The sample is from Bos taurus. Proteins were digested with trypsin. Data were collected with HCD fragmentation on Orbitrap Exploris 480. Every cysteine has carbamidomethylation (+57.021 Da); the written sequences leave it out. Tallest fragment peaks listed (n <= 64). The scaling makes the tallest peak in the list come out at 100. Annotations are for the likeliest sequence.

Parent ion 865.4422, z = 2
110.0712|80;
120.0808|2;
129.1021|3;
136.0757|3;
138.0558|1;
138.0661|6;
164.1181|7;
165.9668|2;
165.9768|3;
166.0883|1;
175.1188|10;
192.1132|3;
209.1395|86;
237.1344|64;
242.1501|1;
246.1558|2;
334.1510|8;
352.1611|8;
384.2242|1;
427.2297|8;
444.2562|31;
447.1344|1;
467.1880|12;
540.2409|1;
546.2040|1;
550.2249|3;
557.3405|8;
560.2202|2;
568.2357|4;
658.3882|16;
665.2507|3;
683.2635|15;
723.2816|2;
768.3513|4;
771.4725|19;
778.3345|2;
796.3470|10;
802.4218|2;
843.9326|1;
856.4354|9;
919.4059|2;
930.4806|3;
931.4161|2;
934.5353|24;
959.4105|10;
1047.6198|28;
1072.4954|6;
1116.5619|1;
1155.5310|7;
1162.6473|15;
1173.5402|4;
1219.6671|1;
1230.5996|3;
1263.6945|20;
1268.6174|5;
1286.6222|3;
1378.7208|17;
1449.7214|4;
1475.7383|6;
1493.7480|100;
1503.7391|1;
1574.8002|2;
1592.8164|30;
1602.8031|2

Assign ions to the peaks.
175.12 y1; 246.16 y2; 444.26 y4; 557.34 y5; 658.39 y6; 771.47 y7; 934.54 y8; 1047.62 y9; 1162.65 y10; 1263.69 y11; 1378.72 y12; 1493.75 y13; 1592.82 y14; 237.13 b2; 352.16 b3; 467.19 b4; 568.24 b5; 683.26 b6; 796.35 b7; 959.41 b8; 1072.50 b9; 1173.54 b10; 1286.62 b11; 427.23 y4-NH3; 1475.74 y13-H2O; 1574.80 y14-H2O; 334.15 b3-H2O; 550.22 b5-H2O; 665.25 b6-H2O; 778.33 b7-H2O; 1155.53 b10-H2O; 1268.62 b11-H2O; 209.14 a2; 540.24 a5; 768.35 a7; 931.42 a8; 856.44 precursor-H2O²⁺; 447.13 internal-DDTD; 110.07 immonium H; 136.08 immonium Y

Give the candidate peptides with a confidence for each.
HVDDTDLYLTIPTAR
Match probability: 99%
Not ruled out: -

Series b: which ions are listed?
b2, b3, b4, b5, b6, b7, b8, b9, b10 and b11.

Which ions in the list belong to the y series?
y1, y2, y4, y5, y6, y7, y8, y9, y10, y11, y12, y13 and y14.

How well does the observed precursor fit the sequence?
Error +0.9 ppm vs. calculated m/z 865.4414.